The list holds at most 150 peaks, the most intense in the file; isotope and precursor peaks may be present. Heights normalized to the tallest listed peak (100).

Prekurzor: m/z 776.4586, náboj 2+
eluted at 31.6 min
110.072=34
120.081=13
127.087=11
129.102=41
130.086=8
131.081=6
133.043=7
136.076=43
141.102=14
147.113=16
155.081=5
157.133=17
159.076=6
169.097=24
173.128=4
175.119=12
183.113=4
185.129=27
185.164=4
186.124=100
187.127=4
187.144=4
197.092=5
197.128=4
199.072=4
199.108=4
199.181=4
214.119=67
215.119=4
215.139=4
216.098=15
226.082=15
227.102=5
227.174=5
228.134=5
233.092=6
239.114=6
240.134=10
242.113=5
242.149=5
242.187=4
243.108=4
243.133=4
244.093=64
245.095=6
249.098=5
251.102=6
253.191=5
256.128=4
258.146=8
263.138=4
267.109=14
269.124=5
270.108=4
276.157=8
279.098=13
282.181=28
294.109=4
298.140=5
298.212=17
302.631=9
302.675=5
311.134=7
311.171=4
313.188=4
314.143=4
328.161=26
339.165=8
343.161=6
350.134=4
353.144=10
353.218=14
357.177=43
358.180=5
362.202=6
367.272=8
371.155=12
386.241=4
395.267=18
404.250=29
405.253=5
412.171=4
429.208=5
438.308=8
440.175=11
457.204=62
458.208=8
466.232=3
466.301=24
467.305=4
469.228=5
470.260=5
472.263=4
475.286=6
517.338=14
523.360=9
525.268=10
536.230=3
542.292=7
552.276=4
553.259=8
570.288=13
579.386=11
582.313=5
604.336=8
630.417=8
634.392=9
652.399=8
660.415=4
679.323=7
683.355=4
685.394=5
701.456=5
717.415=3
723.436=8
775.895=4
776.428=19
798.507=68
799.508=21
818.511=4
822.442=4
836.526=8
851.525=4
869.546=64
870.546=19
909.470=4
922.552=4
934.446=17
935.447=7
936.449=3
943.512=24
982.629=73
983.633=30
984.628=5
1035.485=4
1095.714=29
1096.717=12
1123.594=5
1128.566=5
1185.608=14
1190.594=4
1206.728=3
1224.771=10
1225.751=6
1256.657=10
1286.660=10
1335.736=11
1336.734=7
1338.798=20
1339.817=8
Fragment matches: 147.113 [y1]; 276.157 [y2]; 404.250 [y3]; 517.338 [y4]; 630.417 [y5]; 701.456 [y6]; 798.507 [y7]; 869.546 [y8]; 982.629 [y9]; 1095.714 [y10]; 1338.798 [y12]; 214.119 [b2]; 328.161 [b3]; 457.204 [b4]; 570.288 [b5]; 129.102 [y1-H2O]; 130.086 [y1-NH3]; 258.146 [y2-H2O]; 386.241 [y3-H2O]; 197.092 [b2-NH3]; 311.134 [b3-NH3]; 440.175 [b4-NH3]; 552.276 [b5-H2O]; 553.259 [b5-NH3]; 186.124 [a2]; 429.208 [a4]; 542.292 [a5]; 141.102 [internal AP-CO]; 169.097 [internal AP]; 199.181 [internal II-CO]; 215.139 [internal EI-CO]; 216.098 [internal NE-CO]; 226.082 [internal NE-H2O]; 227.174 [internal II]; 240.134 [internal APA]; 242.187 [internal IK]; 243.133 [internal EI]; 244.093 [internal NE]; 282.181 [internal IAP]; 339.165 [internal NEI-H2O]; 343.161 [internal VNE]; 353.218 [internal IAPA]; 357.177 [internal NEI]; 395.267 [internal IIAP]; 470.260 [internal NEII]; 523.360 [internal PALIK]; 652.399 [internal PALIKE]; 187.127 [a2 isotope]; 215.119 [b2 isotope]; 245.095 [internal NE isotope]; 358.180 [internal NEI isotope]; 405.253 [y3 isotope]; 458.208 [b4 isotope]; 799.508 [y7 isotope]; 870.546 [y8 isotope]; 983.633 [y9 isotope]; 984.628 [y9 2nd isotope]; 1096.717 [y10 isotope]
Potential peptides:
* NVNEIIAPALIKEK | high
Modified residues: none
Elemental formula: C70H122N18O21
Intensity explained: 61%
Bond coverage: 12 of 13
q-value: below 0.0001
From protein: Enolase (EmuJ_000514200, A0A068Y6F2)
Taxon: Echinococcus multilocularis
Neutral mass: 1550.903 Da
Residues whose order the peaks leave open: N1-V2
Apparently also in the isolation window: ALIAGGGAPEIEISQK (2+, m/z 777.43): 185.129 [b2]; 298.212 [b3]; 362.202 [y3]; 475.286 [y4]; 717.415 [y6]; 943.512 [y8]; 1185.608 [y12]

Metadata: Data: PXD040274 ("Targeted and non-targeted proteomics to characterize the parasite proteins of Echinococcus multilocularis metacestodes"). The material is from Echinococcus multilocularis. Digestion protease: trypsin. Fragmented by HCD.